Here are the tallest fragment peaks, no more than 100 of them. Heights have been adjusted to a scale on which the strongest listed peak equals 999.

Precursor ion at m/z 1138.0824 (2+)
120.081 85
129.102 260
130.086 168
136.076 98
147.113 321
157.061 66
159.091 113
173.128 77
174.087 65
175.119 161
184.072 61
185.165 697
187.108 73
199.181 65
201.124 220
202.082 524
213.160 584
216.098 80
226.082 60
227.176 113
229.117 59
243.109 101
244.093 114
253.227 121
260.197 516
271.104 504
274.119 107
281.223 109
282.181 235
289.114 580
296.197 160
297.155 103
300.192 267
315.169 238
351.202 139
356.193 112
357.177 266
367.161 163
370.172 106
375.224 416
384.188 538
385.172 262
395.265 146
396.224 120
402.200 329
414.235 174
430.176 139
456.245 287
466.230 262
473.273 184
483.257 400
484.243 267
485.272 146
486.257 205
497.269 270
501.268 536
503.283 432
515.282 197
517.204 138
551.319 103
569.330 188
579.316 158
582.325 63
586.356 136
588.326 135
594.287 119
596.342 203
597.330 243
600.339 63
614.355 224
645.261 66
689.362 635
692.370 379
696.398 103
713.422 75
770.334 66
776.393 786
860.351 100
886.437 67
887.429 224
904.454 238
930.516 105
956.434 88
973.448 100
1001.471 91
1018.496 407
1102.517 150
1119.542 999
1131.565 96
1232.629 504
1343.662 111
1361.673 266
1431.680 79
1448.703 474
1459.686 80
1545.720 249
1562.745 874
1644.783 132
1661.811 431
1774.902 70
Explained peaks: y1 = 147.11, y2 = 260.20, y3 = 375.22, y4 = 503.28, y5 = 689.36, y6 = 776.39, y7 = 904.45, y8 = 1018.50, y9 = 1119.54, y10 = 1232.63, y11 = 1361.67, y12 = 1448.70, y13 = 1562.75, y14 = 1661.81, y15 = 1774.90, b2 = 213.16, b3 = 300.19, b4 = 414.24, b5 = 501.27, b6 = 614.36, b7 = 713.42, y1-18 = 129.10, y1-17 = 130.09, y4-18 = 485.27, y4-17 = 486.26, y7-18 = 886.44, y7-17 = 887.43, y8-17 = 1001.47, y9-17 = 1102.52, y11-18 = 1343.66, y12-17 = 1431.68, y13-17 = 1545.72, y14-17 = 1644.78, b3-18 = 282.18, b4-18 = 396.22, b5-18 = 483.26, b5-17 = 484.24, b6-18 = 596.34, b6-17 = 597.33, b7-17 = 696.40, a2 = 185.17, a5 = 473.27, a6 = 586.36, int(SL-28) = 173.13, int(SN-28) = 174.09, int(SN-18) = 184.07, int(VS) = 187.11, int(SL) = 201.12, int(SN) = 202.08, int(TN) = 216.10, int(DL) = 229.12, int(NQ) = 243.11, int(QD) = 244.09, int(SNS-18) = 271.10, int(SW) = 274.12, int(SNS) = 289.11, int(NSL-18) = 297.16, int(NSL) = 315.17, int(QDL) = 357.18, int(SNSL) = 402.20, int(WQD) = 430.18, int(SWQD) = 517.20, imm. W = 159.09
Peptide candidates: {"LVSNSLVNSEITNQSWQDLK": "99%"}
Theoretical neutral mass: 2274.1492 Da; Protein: SFRICE_000335 (SFRICE_000335, A0A2H1WC93); Position in protein: 1001-1020; Measured neutral mass: 2274.150 Da; Residues whose order the peaks leave open: L1-V2

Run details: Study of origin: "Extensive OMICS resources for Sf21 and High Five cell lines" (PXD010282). The study's record names Spodoptera frugiperda and Trichoplusia ni. Recorded for this sample: strain: Sf21; material: cells; extract: tryptic peptides, high pH reversed-phase prefractionated; method: MaxQuant Andromeda peak list, HCD FTMS. Proteins were subjected to digestion with trypsin. Fragment peaks have been charge-reduced to 1+ wherever their charge could be determined.